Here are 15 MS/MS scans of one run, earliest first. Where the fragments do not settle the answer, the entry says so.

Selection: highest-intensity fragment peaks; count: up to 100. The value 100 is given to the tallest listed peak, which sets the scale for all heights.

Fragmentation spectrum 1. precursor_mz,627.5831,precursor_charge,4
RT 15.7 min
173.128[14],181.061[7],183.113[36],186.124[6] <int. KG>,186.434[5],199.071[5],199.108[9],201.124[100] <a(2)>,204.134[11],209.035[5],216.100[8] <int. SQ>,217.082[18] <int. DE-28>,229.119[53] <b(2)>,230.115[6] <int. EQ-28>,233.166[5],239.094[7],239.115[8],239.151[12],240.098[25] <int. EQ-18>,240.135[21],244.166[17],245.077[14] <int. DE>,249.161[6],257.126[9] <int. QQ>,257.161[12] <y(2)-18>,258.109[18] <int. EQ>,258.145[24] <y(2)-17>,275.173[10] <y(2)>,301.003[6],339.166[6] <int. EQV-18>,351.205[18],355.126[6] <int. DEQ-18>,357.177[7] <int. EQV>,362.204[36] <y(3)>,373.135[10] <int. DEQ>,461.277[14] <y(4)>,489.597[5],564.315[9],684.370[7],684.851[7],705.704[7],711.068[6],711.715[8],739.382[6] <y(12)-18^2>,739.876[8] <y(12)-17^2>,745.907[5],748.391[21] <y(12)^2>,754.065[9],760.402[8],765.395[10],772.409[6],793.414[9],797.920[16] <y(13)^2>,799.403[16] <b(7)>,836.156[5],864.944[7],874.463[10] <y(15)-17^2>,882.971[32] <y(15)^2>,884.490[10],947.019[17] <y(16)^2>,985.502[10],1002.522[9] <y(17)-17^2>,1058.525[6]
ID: LDEQQKGLVENQHRLEQVSQK with an M+1 precursor (probable, 90%)
Bond coverage: 9 of 20; From protein: Putative Tol-Pal system protein YbgF (Modular protein) (NITMOv2_3694, A0A0K2GGL8)

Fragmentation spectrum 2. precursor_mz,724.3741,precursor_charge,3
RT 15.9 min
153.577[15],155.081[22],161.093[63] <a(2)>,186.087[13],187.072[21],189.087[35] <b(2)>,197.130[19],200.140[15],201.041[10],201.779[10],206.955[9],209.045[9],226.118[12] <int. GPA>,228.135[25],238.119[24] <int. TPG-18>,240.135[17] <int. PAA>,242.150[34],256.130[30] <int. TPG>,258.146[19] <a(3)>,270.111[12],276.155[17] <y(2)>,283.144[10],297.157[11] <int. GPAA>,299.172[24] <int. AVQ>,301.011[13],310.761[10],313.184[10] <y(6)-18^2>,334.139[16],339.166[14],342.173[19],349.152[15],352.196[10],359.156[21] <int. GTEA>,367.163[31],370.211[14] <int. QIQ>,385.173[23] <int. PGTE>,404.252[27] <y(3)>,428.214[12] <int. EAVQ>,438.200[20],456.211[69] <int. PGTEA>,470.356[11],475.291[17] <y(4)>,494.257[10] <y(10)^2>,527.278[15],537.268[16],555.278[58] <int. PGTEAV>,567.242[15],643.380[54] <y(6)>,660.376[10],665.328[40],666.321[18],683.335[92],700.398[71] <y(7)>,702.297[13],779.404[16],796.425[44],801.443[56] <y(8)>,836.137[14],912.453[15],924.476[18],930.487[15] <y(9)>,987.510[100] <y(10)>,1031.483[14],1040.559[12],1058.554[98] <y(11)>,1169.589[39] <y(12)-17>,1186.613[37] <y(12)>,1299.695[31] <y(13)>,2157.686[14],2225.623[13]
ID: STPGTEAVQIQAGETGPAAKEK with an M+1 precursor (confident, 99%)
Bond coverage: 12 of 21; From protein: Putative quinol-cytochrome c reductase, cytochrome b subunit (NITMOv2_1280, A0A0K2G9T1)

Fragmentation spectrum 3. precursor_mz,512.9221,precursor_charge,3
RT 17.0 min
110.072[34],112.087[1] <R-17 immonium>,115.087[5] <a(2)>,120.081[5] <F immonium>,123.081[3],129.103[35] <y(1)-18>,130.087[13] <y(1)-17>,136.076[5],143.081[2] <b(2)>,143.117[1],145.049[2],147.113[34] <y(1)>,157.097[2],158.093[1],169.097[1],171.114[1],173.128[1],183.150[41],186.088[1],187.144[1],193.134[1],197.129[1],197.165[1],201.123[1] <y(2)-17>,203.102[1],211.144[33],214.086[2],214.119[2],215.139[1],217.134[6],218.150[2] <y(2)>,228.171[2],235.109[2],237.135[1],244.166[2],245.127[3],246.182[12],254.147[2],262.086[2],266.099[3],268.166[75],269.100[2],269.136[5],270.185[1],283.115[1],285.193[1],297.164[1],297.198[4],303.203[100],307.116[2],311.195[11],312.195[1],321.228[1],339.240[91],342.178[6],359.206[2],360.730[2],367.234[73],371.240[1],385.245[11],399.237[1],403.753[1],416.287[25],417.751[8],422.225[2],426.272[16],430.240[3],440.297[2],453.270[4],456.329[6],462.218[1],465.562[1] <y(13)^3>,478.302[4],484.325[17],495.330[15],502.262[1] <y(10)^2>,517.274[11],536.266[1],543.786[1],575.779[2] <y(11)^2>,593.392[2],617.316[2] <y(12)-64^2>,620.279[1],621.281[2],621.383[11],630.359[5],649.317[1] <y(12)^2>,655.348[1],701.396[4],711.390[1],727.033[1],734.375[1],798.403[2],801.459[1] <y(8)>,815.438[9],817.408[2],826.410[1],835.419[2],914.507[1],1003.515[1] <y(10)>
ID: AAPFM(+15.99)SN(+0.98)GDRLAAAK (likely, 80%)

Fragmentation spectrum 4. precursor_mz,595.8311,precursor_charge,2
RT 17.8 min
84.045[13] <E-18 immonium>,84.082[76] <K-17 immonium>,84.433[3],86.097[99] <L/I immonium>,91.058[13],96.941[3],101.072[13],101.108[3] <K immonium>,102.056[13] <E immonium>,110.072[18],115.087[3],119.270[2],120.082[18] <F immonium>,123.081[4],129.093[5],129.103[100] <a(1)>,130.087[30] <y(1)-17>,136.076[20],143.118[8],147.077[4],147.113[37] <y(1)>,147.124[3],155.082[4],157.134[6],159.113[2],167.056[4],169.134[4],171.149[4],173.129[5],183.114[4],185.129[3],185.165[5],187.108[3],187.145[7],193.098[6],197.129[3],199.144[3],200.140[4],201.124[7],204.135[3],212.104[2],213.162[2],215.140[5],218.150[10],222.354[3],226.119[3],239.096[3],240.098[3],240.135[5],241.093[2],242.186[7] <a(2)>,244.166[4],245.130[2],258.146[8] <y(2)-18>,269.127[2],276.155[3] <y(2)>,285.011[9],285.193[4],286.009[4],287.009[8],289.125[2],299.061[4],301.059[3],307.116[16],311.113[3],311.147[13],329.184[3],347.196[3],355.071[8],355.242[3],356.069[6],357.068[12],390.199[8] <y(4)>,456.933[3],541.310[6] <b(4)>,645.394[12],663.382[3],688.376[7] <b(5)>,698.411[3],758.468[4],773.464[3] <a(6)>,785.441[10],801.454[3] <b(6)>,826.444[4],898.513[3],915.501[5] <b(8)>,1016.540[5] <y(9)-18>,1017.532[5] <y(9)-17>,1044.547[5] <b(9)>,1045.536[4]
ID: (+57.02)-VLRDFIGGEK (possible, 45%); alternatively VLRD(+57.02)FIGGEK (unlikely, 25%)
Localization is not certain.

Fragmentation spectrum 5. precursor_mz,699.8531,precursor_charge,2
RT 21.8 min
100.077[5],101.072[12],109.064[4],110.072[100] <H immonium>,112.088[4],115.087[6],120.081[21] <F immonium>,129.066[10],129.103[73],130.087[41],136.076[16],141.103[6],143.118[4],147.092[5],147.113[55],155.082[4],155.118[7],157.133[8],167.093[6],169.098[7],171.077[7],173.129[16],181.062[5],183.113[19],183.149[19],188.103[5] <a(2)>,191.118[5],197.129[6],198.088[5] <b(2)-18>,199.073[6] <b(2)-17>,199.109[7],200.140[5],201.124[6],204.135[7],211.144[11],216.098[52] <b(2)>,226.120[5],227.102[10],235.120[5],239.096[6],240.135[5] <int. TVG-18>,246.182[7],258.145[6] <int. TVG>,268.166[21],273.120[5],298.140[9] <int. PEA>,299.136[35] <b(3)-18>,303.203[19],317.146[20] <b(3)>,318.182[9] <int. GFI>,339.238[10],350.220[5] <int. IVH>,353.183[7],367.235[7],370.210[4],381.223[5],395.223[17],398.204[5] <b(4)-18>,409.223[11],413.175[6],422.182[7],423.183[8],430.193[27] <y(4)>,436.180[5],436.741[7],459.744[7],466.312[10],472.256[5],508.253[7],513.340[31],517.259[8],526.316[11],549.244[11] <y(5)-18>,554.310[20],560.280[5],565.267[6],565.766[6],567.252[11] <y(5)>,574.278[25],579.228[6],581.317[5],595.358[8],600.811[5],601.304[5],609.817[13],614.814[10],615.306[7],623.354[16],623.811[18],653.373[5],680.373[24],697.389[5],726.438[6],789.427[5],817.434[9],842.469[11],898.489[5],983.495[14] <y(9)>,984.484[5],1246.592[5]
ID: TNTVGFIVHPEAN (likely, 80%)

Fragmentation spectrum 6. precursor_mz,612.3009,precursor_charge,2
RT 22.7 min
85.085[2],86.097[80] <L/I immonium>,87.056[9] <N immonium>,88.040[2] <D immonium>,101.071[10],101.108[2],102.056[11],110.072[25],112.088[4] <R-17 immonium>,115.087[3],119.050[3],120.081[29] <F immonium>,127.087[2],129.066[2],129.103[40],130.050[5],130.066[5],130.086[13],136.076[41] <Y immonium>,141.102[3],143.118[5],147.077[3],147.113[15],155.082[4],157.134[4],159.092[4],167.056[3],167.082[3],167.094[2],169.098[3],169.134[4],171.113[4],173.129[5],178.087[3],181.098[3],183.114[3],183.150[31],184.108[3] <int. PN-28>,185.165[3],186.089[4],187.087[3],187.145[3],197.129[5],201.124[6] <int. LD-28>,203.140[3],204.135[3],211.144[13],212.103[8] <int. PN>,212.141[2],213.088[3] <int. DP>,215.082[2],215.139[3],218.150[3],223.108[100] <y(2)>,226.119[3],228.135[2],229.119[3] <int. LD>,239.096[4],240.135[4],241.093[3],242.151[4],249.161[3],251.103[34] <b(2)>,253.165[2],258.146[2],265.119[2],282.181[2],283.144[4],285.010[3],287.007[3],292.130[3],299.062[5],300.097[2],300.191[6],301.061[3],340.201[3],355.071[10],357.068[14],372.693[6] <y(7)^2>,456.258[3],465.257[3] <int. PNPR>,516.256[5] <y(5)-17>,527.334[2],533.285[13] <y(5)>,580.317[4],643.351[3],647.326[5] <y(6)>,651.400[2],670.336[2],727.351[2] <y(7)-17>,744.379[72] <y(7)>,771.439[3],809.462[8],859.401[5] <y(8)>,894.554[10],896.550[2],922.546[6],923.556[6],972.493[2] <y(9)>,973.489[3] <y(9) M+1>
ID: SYLDPNPRGGF with an M+1 precursor (confident, 99%)
Bond coverage: 6 of 10; From protein: Uncharacterized protein (NITMOv2_2263, A0A0K2GCT6)

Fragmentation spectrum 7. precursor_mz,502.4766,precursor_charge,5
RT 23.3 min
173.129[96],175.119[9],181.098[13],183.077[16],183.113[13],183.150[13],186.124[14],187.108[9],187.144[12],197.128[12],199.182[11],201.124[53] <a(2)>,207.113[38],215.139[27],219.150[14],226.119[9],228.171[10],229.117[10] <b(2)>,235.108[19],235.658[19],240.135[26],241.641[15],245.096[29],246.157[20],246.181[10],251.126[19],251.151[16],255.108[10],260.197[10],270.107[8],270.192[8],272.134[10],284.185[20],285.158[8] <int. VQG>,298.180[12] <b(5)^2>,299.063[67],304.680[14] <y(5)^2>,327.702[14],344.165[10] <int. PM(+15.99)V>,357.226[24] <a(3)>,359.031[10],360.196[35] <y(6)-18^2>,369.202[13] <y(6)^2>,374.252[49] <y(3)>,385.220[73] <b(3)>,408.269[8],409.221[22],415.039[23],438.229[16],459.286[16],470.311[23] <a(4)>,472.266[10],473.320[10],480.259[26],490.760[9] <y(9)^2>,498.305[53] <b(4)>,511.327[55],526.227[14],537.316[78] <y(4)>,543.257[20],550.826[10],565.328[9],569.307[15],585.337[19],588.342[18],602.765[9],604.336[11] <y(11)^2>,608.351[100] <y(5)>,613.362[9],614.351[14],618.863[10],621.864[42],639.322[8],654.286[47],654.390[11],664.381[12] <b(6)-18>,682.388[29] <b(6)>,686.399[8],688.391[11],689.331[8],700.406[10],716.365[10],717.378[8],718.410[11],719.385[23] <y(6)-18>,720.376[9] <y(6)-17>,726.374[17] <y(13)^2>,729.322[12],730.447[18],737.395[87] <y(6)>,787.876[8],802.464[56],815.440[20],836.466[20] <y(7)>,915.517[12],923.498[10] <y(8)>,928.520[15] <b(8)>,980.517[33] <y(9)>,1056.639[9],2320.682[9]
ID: LDRLPSFVKPM(+15.99)VQGSVEAYARK with an M+1 precursor (confident, 99%)
Bond coverage: 15 of 21; From protein: Light-independent protochlorophyllide reductase subunit B-like C-terminal domain-containing protein (NITMOv2_0340, A0A0K2G743)

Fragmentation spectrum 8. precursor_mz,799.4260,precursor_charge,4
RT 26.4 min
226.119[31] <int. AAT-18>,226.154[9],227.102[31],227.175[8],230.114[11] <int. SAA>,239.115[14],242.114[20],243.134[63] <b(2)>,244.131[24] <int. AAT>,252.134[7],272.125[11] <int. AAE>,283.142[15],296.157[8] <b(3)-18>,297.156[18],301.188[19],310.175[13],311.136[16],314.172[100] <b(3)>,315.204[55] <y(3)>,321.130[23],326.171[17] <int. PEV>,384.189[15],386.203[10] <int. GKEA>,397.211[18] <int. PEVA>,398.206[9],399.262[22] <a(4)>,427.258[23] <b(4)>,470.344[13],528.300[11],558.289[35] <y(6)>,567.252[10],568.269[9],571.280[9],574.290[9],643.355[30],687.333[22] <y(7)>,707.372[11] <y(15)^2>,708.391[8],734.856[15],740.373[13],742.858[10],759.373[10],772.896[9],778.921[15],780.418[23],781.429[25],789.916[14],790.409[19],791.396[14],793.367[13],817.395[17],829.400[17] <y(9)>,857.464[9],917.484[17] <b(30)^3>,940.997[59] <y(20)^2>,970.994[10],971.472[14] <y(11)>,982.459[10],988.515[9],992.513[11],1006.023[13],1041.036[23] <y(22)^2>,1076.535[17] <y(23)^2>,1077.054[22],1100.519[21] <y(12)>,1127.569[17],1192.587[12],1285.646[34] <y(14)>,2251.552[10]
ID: LEALLTSAAATAAEPEVAAKGKEAAAAEGGEPAK with an M+1 precursor (probable, 90%)
Bond coverage: 15 of 33; From protein: Large ribosomal subunit protein bL25 (rplY, A0A0K2G7Z5)

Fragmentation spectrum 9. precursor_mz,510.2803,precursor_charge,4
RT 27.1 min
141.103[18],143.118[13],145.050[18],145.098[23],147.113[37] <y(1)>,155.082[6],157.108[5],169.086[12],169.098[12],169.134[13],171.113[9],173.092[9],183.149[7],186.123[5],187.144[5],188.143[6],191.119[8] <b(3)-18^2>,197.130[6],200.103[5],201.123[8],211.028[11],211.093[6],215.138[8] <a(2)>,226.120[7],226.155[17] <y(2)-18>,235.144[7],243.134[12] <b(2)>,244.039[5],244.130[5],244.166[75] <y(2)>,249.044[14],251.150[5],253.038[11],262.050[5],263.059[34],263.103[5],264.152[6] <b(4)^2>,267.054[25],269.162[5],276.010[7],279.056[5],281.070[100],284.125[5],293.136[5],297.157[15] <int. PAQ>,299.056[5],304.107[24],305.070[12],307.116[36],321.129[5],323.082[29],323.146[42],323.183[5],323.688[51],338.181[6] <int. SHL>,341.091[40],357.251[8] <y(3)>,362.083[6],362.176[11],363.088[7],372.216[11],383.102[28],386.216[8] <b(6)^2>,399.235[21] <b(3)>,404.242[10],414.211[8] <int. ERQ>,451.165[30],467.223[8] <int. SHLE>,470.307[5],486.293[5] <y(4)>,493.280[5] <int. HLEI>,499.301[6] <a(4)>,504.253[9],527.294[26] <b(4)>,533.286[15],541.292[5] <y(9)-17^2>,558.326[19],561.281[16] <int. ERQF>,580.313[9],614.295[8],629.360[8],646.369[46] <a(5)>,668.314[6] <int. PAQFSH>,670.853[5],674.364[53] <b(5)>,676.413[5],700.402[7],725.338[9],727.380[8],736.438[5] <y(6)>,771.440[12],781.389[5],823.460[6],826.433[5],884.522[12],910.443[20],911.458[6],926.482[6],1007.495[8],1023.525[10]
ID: IERQFPPAQFSHLEIPK with an M+1 precursor (confident, 98%)
Bond coverage: 10 of 16; From protein: CHASE3 domain-containing protein (NITMOv2_4532, A0A0K2GJ01)

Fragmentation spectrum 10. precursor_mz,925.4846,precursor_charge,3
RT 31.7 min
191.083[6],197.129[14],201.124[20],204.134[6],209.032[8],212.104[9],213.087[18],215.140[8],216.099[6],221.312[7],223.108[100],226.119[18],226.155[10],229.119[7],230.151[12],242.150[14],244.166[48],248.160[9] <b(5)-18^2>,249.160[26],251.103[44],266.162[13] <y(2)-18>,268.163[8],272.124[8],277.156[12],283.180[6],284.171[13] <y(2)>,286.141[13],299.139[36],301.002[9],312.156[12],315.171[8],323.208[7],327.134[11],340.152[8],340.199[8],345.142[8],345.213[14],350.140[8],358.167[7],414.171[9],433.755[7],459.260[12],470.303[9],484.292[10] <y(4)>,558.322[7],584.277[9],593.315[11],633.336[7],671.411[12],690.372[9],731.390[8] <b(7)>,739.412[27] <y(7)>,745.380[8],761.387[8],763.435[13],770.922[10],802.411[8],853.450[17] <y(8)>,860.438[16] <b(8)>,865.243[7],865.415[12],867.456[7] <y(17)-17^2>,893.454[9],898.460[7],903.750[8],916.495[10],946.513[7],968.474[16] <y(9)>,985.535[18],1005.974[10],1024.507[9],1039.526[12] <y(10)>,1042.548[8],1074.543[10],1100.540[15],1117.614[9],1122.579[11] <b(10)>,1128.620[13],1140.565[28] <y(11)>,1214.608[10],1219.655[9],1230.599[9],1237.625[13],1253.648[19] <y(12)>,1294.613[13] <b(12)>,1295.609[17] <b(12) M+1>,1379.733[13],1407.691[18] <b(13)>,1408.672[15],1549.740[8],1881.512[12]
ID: GRSIVAM(+15.99)EYVDGLLLTADNPSASLHK with an M+1 precursor (confident, 99%)
Bond coverage: 13 of 25; From protein: Proteasome subunit alpha (prcA, A0A0K2GH61)

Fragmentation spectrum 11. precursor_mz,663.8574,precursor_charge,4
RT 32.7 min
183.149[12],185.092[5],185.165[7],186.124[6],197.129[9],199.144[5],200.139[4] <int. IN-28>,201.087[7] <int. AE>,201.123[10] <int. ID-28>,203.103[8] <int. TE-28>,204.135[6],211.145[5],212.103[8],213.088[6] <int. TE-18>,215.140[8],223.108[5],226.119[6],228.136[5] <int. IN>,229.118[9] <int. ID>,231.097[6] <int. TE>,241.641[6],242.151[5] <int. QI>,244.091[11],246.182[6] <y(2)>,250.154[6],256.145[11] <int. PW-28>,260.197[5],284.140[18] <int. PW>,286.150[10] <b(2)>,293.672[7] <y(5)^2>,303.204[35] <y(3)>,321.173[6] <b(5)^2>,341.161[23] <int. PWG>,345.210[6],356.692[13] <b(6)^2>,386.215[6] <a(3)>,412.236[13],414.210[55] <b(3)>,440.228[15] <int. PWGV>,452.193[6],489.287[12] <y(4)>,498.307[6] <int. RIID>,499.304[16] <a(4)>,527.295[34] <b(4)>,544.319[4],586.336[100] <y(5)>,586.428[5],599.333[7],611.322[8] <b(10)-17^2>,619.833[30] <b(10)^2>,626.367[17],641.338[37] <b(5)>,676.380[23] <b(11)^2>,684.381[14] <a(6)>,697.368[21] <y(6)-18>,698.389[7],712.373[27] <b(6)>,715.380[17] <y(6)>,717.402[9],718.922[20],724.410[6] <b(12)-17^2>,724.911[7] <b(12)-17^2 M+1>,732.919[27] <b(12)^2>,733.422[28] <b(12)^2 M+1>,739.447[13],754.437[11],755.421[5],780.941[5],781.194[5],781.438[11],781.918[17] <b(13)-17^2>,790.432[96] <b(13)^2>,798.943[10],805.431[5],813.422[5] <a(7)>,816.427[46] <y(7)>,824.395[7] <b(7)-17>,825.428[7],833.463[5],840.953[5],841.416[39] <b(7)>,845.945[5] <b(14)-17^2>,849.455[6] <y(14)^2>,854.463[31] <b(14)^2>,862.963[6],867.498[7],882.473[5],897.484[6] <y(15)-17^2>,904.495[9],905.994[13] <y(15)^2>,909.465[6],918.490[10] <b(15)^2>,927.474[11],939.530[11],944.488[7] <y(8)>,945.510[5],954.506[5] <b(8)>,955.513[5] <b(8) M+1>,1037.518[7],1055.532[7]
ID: REQINAELQRIIDQQTEPWGVK with an M+1 precursor (confident, 99%)
Bond coverage: 18 of 21; From protein: Protein QmcA (NITMOv2_0375, A0A0K2G754)

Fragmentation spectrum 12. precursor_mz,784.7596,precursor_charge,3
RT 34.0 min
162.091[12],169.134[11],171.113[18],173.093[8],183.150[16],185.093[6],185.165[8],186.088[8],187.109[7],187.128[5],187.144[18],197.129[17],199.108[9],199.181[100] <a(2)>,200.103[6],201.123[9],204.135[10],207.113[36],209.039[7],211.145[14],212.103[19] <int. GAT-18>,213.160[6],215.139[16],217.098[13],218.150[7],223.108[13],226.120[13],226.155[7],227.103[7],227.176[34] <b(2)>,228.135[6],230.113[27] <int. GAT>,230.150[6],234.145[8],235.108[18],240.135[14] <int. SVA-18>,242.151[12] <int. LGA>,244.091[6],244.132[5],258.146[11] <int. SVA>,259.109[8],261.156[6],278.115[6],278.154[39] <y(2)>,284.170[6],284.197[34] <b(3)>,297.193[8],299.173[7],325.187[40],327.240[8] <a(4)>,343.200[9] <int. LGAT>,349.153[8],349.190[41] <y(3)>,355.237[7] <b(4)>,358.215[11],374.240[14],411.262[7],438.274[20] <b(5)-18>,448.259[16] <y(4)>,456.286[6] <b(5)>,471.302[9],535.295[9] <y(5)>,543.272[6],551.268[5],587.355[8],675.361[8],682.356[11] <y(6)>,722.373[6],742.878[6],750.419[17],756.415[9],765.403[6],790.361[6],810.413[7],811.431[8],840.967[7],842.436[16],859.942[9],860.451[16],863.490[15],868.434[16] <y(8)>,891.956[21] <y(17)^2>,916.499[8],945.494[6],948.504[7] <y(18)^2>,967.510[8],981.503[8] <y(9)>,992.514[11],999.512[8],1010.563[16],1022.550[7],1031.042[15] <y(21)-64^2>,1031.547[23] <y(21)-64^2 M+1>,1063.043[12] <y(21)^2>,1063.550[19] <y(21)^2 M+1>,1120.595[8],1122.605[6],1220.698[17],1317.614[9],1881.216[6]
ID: ILGATIVAARAGEM(+15.99)IGEFSVAMK with an M+1 precursor (confident, 99%)
Bond coverage: 12 of 22; From protein: Putative Mercuric reductase (NITMOv2_1011, A0A0K2G917)

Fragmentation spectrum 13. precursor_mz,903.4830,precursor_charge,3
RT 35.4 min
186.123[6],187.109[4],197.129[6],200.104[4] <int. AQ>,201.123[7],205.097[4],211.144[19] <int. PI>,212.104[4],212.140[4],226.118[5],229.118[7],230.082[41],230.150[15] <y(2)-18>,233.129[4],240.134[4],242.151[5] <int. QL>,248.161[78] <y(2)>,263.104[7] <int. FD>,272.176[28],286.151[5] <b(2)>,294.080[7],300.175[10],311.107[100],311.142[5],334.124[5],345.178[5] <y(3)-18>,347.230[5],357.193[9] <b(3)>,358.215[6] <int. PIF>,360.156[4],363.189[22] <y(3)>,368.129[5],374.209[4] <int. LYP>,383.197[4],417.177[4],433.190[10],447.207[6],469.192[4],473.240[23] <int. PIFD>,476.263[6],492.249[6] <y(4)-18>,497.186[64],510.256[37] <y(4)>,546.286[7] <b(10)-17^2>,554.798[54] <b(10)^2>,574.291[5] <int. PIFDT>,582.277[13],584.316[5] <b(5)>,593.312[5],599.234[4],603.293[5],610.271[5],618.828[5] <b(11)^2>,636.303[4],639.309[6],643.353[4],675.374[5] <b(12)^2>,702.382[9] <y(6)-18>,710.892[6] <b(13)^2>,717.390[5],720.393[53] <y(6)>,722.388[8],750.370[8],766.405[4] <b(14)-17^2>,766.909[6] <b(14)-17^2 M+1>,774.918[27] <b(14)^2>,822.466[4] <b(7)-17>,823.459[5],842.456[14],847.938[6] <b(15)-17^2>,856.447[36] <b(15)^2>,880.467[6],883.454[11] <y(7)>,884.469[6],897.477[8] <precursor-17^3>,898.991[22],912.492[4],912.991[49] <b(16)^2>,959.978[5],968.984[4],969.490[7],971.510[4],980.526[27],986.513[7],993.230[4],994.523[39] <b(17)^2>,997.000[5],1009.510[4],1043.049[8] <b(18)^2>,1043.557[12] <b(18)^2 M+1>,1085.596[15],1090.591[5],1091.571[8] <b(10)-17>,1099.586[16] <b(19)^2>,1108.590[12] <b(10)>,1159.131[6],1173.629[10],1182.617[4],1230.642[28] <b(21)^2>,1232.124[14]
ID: REAVQRVGPDQLAQYLYPIFDTK with an M+1 precursor (confident, 99%)
Bond coverage: 15 of 22; From protein: Pyruvate, phosphate dikinase (ppdK, A0A0K2GF53)

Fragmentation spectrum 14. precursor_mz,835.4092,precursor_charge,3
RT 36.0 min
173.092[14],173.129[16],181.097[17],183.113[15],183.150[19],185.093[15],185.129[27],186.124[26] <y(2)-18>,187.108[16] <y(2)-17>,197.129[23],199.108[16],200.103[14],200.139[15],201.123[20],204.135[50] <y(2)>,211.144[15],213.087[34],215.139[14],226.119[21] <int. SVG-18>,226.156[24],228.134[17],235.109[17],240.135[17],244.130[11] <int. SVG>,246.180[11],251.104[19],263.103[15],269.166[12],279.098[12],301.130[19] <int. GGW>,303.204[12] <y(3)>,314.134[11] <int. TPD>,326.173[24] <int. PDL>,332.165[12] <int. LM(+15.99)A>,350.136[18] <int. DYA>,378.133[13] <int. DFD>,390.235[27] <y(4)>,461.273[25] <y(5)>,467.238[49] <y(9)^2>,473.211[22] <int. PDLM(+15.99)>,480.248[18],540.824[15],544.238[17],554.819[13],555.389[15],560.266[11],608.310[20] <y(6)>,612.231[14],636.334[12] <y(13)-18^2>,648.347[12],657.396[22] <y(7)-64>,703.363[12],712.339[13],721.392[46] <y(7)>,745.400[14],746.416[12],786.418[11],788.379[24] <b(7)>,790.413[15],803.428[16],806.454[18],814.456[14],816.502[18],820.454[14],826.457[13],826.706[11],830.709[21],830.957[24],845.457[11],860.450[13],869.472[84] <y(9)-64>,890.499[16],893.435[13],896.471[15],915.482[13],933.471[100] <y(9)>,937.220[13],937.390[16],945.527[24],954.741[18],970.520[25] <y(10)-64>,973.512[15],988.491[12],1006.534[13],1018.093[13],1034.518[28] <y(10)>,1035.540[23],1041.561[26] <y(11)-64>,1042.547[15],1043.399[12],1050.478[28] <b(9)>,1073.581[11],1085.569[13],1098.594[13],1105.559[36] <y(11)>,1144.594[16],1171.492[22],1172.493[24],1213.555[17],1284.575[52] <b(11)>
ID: IKGGWMDFDYAIATPDLM(+15.99)ASVGK with an M+2 precursor (confident, 99%)
Bond coverage: 12 of 22; From protein: Large ribosomal subunit protein uL1 (rplA, A0A0K2G9K8)

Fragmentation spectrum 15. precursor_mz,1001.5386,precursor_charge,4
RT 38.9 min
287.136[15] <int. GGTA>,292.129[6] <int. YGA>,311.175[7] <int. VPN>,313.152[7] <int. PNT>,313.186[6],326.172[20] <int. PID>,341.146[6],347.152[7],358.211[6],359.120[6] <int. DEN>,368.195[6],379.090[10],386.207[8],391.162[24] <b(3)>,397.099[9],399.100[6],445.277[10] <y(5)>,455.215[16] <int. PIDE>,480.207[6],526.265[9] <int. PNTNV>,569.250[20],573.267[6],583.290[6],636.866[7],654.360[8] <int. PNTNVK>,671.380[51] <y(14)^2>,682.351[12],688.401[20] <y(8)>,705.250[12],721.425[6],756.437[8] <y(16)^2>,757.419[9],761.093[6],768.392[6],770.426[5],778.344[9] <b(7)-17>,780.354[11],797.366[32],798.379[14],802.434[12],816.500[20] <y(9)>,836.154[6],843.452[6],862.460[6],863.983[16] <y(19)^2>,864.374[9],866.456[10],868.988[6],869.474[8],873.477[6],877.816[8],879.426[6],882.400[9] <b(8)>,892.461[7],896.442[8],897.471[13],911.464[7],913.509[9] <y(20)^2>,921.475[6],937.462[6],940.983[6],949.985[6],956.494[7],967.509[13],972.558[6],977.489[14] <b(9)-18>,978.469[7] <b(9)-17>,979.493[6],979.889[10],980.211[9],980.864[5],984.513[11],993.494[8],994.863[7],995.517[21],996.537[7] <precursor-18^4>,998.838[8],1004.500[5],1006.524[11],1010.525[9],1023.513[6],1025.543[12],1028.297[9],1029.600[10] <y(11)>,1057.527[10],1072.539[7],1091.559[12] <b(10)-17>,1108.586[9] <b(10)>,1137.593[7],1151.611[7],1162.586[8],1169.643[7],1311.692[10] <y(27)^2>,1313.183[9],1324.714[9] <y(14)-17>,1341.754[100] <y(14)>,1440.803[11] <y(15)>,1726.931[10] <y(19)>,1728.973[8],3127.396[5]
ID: NEFYGALSILGTIPIDENLDVGGTAVPNTNVKGSVGAGLK with an M+2 precursor (probable, 90%)
Bond coverage: 13 of 39; From protein: Outer membrane protein beta-barrel domain-containing protein (NITMOv2_4554, A0A0K2GJ06)

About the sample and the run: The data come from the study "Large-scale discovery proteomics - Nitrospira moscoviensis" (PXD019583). In terms of species, the sample is from Nitrospira moscoviensis. Conditions of this sample: strain: M-1; genome: NZ_CP011801.1; material: cells; medium: NOB mineral salts medium with nitrite; setting: membrane bioreactor, steady state; extract: membrane protein fraction (DDM solubilised). Digestion enzyme: trypsin. Instrument: Q Exactive.